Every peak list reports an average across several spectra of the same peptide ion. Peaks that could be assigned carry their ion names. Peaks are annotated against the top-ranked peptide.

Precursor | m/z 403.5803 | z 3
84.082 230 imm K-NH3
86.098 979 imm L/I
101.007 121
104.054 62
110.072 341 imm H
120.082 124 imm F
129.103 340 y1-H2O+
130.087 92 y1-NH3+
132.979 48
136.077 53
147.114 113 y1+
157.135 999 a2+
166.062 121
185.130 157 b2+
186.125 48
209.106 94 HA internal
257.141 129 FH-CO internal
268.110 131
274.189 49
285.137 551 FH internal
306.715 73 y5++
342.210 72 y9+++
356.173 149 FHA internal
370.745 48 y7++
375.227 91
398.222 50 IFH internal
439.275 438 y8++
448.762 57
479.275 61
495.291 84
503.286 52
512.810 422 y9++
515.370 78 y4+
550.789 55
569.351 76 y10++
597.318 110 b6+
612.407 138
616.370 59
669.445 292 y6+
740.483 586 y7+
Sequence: AIFHAGPIVRK
Match confidence: 0.99
PTMs: none; Formula: C57H93N17O12; Calculated monoisotopic mass: 1207.7190 Da; Protein match: L(+)-tartrate dehydratase subunit beta (ttdB, P0AC35); Residues: 55-65; Species: Escherichia coli; Residues whose order the peaks leave open: I8-R10

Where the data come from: The specimen is from Escherichia coli. Fragmentation | HCD.